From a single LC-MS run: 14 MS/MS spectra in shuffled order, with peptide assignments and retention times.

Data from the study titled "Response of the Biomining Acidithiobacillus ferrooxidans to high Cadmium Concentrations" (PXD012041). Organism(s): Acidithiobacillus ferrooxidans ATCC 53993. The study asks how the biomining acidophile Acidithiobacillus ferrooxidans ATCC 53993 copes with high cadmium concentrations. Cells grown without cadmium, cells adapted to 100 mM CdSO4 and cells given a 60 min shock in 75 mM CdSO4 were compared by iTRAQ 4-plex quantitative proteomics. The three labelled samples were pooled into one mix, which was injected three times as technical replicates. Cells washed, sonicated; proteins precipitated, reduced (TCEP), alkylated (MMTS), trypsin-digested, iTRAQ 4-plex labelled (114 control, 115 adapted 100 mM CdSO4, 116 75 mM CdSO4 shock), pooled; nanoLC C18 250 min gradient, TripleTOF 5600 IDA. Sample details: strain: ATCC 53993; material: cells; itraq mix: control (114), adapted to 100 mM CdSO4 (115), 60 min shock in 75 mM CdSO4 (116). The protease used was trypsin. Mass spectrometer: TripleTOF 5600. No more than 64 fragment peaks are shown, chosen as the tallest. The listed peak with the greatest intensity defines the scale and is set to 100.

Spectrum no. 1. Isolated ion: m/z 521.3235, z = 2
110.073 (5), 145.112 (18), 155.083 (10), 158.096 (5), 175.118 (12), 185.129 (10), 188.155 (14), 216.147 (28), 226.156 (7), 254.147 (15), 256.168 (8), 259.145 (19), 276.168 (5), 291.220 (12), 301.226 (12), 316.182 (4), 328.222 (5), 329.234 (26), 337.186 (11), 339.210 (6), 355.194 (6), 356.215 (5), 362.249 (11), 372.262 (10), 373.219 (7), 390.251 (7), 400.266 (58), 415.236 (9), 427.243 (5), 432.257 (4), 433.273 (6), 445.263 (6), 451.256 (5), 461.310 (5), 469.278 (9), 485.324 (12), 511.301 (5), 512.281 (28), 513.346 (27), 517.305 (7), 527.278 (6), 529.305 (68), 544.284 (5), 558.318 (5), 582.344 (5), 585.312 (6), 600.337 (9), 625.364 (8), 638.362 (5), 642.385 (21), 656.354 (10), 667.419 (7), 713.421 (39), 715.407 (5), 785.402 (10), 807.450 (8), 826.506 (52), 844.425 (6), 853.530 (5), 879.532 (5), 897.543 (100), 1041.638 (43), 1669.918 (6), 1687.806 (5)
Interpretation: [iTRAQ4plex]-ALALPGVTR
Probability correct: 99%
Fragment matches: 175.118 (y1) | 276.168 (y2) | 432.257 (y4) | 529.305 (y5) | 642.385 (y6) | 713.421 (y7) | 826.506 (y8) | 216.147 (b1) | 329.234 (b2) | 400.266 (b3) | 513.346 (b4) | 667.419 (b6) | 259.145 (y2-NH3) | 415.236 (y4-NH3) | 511.301 (y5-H2O) | 512.281 (y5-NH3) | 625.364 (y6-NH3) | 188.155 (a1) | 185.129 (internal-LA) | 254.147 (internal-PGV) | 355.194 (internal-PGVT)
Eluted at 77.2 min

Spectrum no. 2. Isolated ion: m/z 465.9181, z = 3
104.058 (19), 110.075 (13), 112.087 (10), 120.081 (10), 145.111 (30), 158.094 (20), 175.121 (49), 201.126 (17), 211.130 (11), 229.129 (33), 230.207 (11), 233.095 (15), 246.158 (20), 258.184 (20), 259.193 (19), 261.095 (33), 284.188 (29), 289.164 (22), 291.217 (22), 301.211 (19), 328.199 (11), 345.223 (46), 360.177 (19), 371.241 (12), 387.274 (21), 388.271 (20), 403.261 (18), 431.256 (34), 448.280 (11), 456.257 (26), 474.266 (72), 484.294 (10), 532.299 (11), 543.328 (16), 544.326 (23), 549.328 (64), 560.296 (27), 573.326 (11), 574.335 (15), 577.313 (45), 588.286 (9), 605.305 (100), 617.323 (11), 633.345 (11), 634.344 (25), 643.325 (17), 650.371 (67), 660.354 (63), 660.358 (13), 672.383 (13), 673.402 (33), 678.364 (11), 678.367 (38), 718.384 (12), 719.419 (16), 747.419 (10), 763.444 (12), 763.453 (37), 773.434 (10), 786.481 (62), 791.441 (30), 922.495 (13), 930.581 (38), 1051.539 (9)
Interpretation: [iTRAQ4plex]-RFETLMEVAR
Probability correct: 99%
Fragment matches: 175.121 (y1) | 246.158 (y2) | 345.223 (y3) | 474.266 (y4) | 605.305 (y5) | 718.384 (y6) | 301.211 (b1) | 448.280 (b2) | 577.313 (b3) | 289.164 (b3 2+) | 678.367 (b4) | 791.441 (b5) | 922.495 (b6) | 1051.539 (b7) | 158.094 (y1-NH3) | 229.129 (y2-NH3) | 328.199 (y3-NH3) | 456.257 (y4-H2O) | 588.286 (y5-NH3) | 431.256 (b2-NH3) | 560.296 (b3-NH3) | 660.358 (b4-H2O) | 773.434 (b5-H2O) | 549.328 (a3) | 650.371 (a4) | 763.453 (a5) | 112.087 (imm. R-NH3) | 120.081 (imm. F)
Eluted at 78.2 min

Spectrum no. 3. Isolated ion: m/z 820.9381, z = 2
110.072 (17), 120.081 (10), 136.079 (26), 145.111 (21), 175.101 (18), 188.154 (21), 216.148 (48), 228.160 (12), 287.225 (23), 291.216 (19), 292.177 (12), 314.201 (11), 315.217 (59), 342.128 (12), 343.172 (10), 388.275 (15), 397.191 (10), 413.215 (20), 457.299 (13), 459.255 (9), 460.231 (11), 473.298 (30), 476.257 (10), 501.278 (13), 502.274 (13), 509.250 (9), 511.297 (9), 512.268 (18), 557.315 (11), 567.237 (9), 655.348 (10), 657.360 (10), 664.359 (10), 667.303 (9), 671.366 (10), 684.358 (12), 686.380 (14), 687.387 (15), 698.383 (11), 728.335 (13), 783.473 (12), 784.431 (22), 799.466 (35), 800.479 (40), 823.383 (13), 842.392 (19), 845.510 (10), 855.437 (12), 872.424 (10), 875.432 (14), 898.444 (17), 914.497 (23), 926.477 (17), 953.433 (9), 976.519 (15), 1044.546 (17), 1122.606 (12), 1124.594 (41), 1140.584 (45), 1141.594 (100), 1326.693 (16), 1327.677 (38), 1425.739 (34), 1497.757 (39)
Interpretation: [iTRAQ4plex]-AQRDAQRQDHK[iTRAQ4plex]
Probability correct: 95%
Fragment matches: 291.216 (y1) | 671.366 (y4) | 1141.594 (y8) | 1425.739 (y10) | 216.148 (b1) | 686.380 (b5) | 188.154 (a1) | 110.072 (imm. H) | 145.111 (whole tag)
Eluted at 145.5 min

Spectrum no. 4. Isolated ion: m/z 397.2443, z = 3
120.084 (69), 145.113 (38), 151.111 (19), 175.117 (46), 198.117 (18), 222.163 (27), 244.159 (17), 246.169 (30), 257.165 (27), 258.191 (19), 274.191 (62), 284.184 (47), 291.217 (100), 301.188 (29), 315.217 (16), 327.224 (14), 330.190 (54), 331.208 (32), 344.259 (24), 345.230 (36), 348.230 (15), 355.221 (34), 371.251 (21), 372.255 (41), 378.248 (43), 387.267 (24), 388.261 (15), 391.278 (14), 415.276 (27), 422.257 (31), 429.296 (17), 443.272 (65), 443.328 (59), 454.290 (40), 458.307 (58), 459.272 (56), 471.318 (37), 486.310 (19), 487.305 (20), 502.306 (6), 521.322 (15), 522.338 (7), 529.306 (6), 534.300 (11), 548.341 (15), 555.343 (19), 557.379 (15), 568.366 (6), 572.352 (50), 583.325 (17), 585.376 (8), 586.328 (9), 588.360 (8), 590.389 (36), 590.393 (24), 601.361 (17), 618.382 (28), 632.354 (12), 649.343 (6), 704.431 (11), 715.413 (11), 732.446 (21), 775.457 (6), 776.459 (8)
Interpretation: [iTRAQ4plex]-RAVFNAIVR
Probability correct: 99%
Fragment matches: 175.117 (y1) | 274.191 (y2) | 387.267 (y3) | 458.307 (y4) | 572.352 (y5) | 151.111 (b1 2+) | 372.255 (b2) | 471.318 (b3) | 618.382 (b4) | 257.165 (y2-NH3) | 355.221 (b2-NH3) | 454.290 (b3-NH3) | 601.361 (b4-NH3) | 301.188 (b4-NH3 2+) | 715.413 (b5-NH3) | 344.259 (a2) | 443.328 (a3) | 590.389 (a4)
Eluted at 60.7 min

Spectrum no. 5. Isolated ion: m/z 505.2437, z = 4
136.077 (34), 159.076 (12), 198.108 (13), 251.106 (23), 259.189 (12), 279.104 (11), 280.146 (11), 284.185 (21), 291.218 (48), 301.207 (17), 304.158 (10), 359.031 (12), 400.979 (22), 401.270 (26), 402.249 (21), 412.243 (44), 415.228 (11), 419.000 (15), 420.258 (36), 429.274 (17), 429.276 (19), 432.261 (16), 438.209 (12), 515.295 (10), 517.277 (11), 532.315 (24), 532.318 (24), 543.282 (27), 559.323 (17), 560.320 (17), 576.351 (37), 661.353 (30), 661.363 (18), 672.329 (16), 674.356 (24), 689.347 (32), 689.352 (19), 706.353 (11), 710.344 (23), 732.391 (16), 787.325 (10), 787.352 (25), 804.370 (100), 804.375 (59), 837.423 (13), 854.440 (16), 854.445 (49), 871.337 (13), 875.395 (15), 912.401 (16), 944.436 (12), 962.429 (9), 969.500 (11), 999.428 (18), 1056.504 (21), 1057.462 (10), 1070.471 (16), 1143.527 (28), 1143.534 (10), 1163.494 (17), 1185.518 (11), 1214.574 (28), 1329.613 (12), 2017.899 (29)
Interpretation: [iTRAQ4plex]-RQMEDASSDYDREK[iTRAQ4plex]
Probability correct: 99%
Fragment matches: 291.218 (y1) | 420.258 (y2) | 576.351 (y3) | 854.445 (y5) | 1056.504 (y7) | 1143.534 (y8) | 1214.574 (y9) | 1329.613 (y10) | 301.207 (b1) | 429.274 (b2) | 560.320 (b3) | 689.352 (b4) | 804.375 (b5) | 438.209 (b6 2+) | 962.429 (b7) | 402.249 (y2-H2O) | 559.323 (y3-NH3) | 674.356 (y4-NH3) | 837.423 (y5-NH3) | 412.243 (b2-NH3) | 543.282 (b3-NH3) | 672.329 (b4-NH3) | 787.352 (b5-NH3) | 944.436 (b7-H2O) | 401.270 (a2) | 532.315 (a3) | 661.353 (a4) | 159.076 (internal-AS) | 136.077 (imm. Y)
Eluted at 27.1 min

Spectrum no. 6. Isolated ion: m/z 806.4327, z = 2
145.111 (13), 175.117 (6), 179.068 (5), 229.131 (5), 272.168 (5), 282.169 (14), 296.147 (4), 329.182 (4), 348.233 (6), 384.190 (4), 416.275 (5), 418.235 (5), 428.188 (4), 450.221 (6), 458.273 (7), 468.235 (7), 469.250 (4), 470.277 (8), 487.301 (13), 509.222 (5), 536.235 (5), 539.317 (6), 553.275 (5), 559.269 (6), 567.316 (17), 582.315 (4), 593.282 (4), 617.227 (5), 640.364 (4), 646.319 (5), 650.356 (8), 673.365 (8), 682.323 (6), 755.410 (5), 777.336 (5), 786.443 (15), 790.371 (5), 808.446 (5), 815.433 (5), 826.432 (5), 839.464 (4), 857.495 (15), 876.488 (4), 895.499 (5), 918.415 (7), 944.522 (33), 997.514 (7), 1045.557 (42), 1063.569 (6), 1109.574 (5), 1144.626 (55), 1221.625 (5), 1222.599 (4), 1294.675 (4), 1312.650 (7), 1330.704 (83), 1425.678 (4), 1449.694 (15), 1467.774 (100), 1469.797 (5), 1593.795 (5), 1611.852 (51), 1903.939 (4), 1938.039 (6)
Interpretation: [iTRAQ4plex]-HWVTSALGEAAVAR
Probability correct: 99%
Fragment matches: 175.117 (y1) | 487.301 (y5) | 673.365 (y7) | 786.443 (y8) | 857.495 (y9) | 944.522 (y10) | 1045.557 (y11) | 1144.626 (y12) | 1330.704 (y13) | 282.169 (b1) | 567.316 (b3) | 755.410 (b5) | 826.432 (b6) | 229.131 (y2-NH3) | 470.277 (y5-NH3) | 839.464 (y9-H2O) | 650.356 (b4-H2O) | 539.317 (a3) | 329.182 (internal-SALG)
Eluted at 79.4 min

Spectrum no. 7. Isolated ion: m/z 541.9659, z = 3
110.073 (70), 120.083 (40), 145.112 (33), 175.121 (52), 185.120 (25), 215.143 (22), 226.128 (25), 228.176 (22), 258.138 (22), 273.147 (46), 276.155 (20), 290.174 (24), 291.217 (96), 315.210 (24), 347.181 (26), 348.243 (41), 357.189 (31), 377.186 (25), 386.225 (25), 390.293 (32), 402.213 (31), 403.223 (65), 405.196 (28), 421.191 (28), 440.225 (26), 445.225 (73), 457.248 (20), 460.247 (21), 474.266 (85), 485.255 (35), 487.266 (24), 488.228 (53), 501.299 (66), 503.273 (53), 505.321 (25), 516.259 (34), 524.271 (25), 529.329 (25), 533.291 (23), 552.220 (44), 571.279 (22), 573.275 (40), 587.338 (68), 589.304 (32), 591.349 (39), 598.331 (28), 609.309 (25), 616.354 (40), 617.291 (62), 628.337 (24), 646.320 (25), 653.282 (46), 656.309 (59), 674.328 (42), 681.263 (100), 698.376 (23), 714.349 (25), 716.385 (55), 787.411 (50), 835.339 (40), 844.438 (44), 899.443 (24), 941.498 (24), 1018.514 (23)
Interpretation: [iTRAQ4plex]-AGGDAGTIVFSGVGK[iTRAQ4plex]
Probability correct: 99%
Fragment matches: 291.217 (y1) | 348.243 (y2) | 591.349 (y5) | 445.225 (b4) | 516.259 (b5) | 573.275 (b6) | 674.328 (b7) | 787.411 (b8) | 656.309 (b7-H2O) | 120.083 (imm. F) | 145.112 (whole tag)
Eluted at 80.4 min

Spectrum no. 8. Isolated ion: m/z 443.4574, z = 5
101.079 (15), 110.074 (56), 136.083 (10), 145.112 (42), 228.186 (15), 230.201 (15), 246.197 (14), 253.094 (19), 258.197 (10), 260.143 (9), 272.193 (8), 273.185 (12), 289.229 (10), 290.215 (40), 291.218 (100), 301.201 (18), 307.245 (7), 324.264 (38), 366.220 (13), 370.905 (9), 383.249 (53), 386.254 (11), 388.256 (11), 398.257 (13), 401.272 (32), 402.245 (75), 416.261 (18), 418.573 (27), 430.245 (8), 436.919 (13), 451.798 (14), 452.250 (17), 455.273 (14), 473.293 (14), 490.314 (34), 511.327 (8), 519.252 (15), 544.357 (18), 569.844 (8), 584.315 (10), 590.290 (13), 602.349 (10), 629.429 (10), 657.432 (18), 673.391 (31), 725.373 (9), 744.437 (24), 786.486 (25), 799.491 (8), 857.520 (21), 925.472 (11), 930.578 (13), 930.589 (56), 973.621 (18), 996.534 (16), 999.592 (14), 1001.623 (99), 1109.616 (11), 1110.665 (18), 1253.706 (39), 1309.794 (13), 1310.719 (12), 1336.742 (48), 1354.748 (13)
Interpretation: [iTRAQ4plex]-IASLK[iTRAQ4plex]EAHDTVAAQAQK[iTRAQ4plex]
Probability correct: 99%
Fragment matches: 291.218 (y1) | 490.314 (y3) | 258.197 (b1) | 416.261 (b3) | 401.272 (b5 2+) | 930.589 (b6) | 1001.623 (b7) | 569.844 (b8 2+) | 1253.706 (b9) | 418.573 (b9 3+) | 1354.748 (b10) | 452.250 (b10 3+) | 402.245 (y2-NH3) | 473.293 (y3-NH3) | 398.257 (b3-H2O) | 511.327 (b4-H2O) | 1336.742 (b10-H2O) | 230.201 (a1) | 973.621 (a7) | 253.094 (internal-HD) | 544.357 (internal-ASLK[iTRAQ4plex]) | 110.074 (imm. H)
Eluted at 60.4 min

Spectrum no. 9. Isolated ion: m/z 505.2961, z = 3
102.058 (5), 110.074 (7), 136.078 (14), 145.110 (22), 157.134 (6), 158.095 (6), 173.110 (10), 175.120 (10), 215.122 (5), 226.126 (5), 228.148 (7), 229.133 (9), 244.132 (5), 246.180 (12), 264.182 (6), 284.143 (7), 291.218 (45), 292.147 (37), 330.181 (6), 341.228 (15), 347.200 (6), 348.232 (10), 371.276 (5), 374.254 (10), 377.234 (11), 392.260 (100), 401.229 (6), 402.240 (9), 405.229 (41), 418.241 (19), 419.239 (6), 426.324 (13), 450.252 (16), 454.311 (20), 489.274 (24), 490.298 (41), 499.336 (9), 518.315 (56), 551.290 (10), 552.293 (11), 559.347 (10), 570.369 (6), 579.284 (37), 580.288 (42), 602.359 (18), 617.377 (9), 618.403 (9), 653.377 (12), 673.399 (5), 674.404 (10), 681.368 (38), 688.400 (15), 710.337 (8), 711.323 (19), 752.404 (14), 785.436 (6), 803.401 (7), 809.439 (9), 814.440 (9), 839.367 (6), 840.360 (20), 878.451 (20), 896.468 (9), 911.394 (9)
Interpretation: [iTRAQ4plex]-M[Oxidation]LIYAGSLITK[iTRAQ4plex]
Probability correct: 99%
Fragment matches: 291.218 (y1) | 392.260 (y2) | 292.147 (b1) | 405.229 (b2) | 518.315 (b3) | 681.368 (b4) | 752.404 (b5) | 809.439 (b6) | 896.468 (b7) | 374.254 (y2-H2O) | 341.228 (b2-CH4SO) | 617.377 (b4-CH4SO) | 878.451 (b7-H2O) | 377.234 (a2) | 136.078 (imm. Y) | 145.110 (whole tag)
Eluted at 100.3 min

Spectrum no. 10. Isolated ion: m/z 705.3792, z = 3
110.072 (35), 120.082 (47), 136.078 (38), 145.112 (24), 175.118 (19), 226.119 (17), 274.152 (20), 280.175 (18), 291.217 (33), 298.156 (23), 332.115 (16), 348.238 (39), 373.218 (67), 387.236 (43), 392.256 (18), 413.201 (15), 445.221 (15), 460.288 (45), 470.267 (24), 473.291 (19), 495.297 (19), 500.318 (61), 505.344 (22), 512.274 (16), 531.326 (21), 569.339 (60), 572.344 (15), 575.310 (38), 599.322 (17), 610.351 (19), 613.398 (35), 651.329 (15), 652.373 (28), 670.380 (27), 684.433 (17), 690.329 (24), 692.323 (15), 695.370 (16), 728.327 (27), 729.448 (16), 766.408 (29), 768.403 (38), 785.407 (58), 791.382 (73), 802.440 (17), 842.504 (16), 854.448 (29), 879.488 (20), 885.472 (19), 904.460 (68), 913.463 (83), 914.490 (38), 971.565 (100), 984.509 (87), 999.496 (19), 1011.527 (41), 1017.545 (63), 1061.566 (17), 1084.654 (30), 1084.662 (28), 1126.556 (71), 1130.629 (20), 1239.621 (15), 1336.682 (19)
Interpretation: [iTRAQ4plex]-LDPVTDQAILLTDDATLR
Probability correct: 99%
Fragment matches: 175.118 (y1) | 460.288 (y4) | 575.310 (y5) | 690.329 (y6) | 791.382 (y7) | 904.460 (y8) | 1017.545 (y9) | 1130.629 (y10) | 373.218 (b2) | 470.267 (b3) | 569.339 (b4) | 670.380 (b5) | 785.407 (b6) | 913.463 (b7) | 984.509 (b8) | 652.373 (b5-H2O) | 885.472 (a7) | 413.201 (internal-DPVT)
Eluted at 134.9 min

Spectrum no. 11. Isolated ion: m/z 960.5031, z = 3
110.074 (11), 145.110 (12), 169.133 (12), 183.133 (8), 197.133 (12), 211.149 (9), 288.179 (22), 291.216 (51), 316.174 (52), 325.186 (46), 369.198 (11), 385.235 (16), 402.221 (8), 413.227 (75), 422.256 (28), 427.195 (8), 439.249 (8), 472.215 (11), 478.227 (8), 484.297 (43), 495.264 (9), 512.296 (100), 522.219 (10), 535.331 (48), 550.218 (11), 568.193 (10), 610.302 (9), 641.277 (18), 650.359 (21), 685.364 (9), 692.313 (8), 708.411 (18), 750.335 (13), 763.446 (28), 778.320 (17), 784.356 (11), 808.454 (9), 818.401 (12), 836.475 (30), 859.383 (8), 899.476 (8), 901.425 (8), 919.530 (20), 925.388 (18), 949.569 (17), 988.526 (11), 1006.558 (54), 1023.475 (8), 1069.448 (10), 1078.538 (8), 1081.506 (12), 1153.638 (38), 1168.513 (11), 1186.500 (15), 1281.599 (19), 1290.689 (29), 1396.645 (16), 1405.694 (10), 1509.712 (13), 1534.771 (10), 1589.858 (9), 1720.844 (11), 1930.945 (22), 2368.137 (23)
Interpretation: [iTRAQ4plex]-GNPVPVQLPIGEEDHFSGVIDLMK[iTRAQ4plex]
Probability correct: 99%
Fragment matches: 291.216 (y1) | 422.256 (y2) | 535.331 (y3) | 650.359 (y4) | 763.446 (y5) | 919.530 (y7) | 1006.558 (y8) | 1153.638 (y9) | 1290.689 (y10) | 1534.771 (y12) | 1720.844 (y14) | 1930.945 (y16) | 316.174 (b2) | 413.227 (b3) | 512.296 (b4) | 708.411 (b6) | 836.475 (b7) | 949.569 (b8) | 1589.858 (b14) | 495.264 (b4-NH3) | 288.179 (a2) | 385.235 (a3) | 484.297 (a4) | 325.186 (internal-PVQ) | 641.277 (internal-PIGEED) | 110.074 (imm. H) | 145.110 (whole tag)
Eluted at 154.2 min

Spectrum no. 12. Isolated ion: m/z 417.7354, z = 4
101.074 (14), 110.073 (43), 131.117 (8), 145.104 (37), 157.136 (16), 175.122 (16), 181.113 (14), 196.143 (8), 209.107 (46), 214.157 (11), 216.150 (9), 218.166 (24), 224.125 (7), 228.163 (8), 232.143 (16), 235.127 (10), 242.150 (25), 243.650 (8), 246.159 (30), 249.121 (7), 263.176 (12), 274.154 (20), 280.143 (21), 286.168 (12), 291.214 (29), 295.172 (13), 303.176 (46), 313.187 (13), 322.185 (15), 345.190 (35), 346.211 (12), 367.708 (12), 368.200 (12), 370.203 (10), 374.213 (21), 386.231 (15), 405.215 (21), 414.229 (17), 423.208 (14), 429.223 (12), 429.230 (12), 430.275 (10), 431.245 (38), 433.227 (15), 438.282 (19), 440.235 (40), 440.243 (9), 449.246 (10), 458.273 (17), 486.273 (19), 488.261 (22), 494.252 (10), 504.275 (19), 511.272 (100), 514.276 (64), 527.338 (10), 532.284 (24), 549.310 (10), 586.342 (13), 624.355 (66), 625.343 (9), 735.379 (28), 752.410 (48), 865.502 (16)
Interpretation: [iTRAQ4plex]-TQGTVTAIQIAHAGR
Probability correct: 99%
Fragment matches: 175.122 (y1) | 232.143 (y2) | 303.176 (y3) | 440.235 (y4) | 511.272 (y5) | 624.355 (y6) | 752.410 (y7) | 865.502 (y8) | 246.159 (b1) | 374.213 (b2) | 431.245 (b3) | 532.284 (b4) | 423.208 (y4-NH3) | 494.252 (y5-NH3) | 735.379 (y7-NH3) | 368.200 (y7-NH3 2+) | 514.276 (b4-H2O) | 218.166 (a1) | 242.150 (internal-IQ) | 313.187 (internal-AIQ) | 322.185 (internal-IAH) | 110.073 (imm. H)
Eluted at 59.1 min

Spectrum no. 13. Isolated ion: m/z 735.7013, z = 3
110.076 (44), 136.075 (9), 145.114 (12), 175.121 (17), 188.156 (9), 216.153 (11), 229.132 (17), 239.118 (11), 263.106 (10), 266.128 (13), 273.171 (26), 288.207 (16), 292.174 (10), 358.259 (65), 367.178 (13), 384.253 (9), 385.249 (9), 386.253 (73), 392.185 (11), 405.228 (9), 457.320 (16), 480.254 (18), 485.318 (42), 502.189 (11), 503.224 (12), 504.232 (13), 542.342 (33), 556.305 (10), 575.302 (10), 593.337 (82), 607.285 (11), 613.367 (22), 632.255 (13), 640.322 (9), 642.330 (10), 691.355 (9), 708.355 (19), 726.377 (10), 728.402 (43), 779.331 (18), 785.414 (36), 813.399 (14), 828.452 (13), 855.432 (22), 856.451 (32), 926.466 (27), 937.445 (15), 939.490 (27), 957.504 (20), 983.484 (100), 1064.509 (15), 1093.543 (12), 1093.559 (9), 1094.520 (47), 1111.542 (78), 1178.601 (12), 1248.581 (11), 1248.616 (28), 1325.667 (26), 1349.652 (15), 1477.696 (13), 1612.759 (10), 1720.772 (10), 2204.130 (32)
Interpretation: [iTRAQ4plex]-AGLVGADGATHQGAFDIAYAR
Probability correct: 99%
Fragment matches: 175.121 (y1) | 480.254 (y4) | 593.337 (y5) | 708.355 (y6) | 855.432 (y7) | 926.466 (y8) | 983.484 (y9) | 1111.542 (y10) | 1248.616 (y11) | 1349.652 (y12) | 1477.696 (y14) | 1720.772 (y17) | 273.171 (b2) | 386.253 (b3) | 485.318 (b4) | 542.342 (b5) | 613.367 (b6) | 728.402 (b7) | 785.414 (b8) | 856.451 (b9) | 957.504 (b10) | 640.322 (b13 2+) | 1612.759 (b16) | 229.132 (y2-NH3) | 392.185 (y3-NH3) | 1093.543 (y10-H2O) | 1094.520 (y10-NH3) | 939.490 (b10-H2O) | 358.259 (a3) | 457.320 (a4) | 136.075 (imm. Y)
Eluted at 90.4 min

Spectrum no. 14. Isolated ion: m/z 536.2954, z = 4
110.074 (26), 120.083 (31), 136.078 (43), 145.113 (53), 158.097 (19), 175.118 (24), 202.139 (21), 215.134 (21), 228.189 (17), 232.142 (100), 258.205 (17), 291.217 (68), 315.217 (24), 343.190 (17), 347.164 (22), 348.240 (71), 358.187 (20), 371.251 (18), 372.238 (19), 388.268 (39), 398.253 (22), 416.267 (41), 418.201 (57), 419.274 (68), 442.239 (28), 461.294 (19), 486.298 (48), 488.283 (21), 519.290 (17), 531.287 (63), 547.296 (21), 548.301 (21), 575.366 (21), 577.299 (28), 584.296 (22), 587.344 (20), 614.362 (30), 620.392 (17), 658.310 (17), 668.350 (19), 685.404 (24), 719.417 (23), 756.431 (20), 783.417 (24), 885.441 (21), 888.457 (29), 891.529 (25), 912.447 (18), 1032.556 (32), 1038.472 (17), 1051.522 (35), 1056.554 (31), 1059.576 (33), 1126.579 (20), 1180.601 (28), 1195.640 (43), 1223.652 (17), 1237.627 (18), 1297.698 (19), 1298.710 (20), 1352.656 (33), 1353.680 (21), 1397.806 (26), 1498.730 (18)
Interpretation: [iTRAQ4plex]-LIDQAAESHQPIYIAGK[iTRAQ4plex]
Probability correct: 99%
Fragment matches: 291.217 (y1) | 348.240 (y2) | 419.274 (y3) | 486.298 (b3) | 614.362 (b4) | 685.404 (b5) | 756.431 (b6) | 1237.627 (b10) | 110.074 (imm. H) | 136.078 (imm. Y)
Eluted at 87.2 min